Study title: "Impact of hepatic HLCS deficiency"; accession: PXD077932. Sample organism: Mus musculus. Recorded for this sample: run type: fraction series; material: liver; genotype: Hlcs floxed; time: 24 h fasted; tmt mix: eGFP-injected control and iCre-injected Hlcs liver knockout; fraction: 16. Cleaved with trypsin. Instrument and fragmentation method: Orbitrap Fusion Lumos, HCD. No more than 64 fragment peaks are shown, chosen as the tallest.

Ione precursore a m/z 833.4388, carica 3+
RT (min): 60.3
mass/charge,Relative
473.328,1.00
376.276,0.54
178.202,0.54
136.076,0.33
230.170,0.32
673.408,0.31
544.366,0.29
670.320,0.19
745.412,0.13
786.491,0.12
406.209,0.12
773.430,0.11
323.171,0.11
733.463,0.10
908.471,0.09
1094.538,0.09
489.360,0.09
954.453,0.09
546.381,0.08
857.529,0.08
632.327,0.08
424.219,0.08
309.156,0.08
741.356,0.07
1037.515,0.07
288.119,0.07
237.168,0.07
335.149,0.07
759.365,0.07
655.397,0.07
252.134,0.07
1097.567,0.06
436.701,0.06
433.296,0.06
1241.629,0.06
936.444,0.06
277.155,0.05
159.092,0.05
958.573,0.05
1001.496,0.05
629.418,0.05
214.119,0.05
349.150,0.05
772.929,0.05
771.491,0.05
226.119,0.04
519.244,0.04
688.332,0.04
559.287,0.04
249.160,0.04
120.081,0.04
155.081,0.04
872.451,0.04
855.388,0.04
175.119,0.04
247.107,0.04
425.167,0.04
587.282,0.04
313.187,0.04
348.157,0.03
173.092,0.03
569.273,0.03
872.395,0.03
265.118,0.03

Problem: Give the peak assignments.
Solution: 376.276 (y1 +K[+229.1629]), 473.328 (y2 +P), 237.168 (y2++), 544.366 (y3 +A), 673.408 (y4 +E), 786.491 (y5 +I), 857.529 (y6 +A), 958.573 (y7 +T), 772.929 (y13++), 277.155 (b2 +LY), 855.388 (b7), 954.453 (b8 +V), 655.397 (y4-H2O), 936.444 (b8-H2O), 249.160 (a2), 155.081 (int. PG), 173.092 (int. AT), 226.119 (int. PGA), 247.107 (int. YT-H2O), 252.134 (int. PPG), 265.118 (int. YT), 288.119 (int. TEG), 323.171 (int. PPGA), 349.150 (int. GYQ), 424.219 (int. PPGAT), 587.282 (int. PPGATY), 136.076 (immonium Y), 230.170 (intact tag)

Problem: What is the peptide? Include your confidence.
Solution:
- LYTEGYQVPPGATYTAIEAPK[+229.1629] (prob. 0.99)

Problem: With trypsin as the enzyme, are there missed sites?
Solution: Missed cleavages: none.

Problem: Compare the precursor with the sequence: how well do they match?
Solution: That is an error of +0.1 ppm, since the calculated m/z is 833.4387.

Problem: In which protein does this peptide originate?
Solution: NADH dehydrogenase [ubiquinone] iron-sulfur protein 2, mitochondrial (Ndufs2, Q91WD5), residues 384 to 404.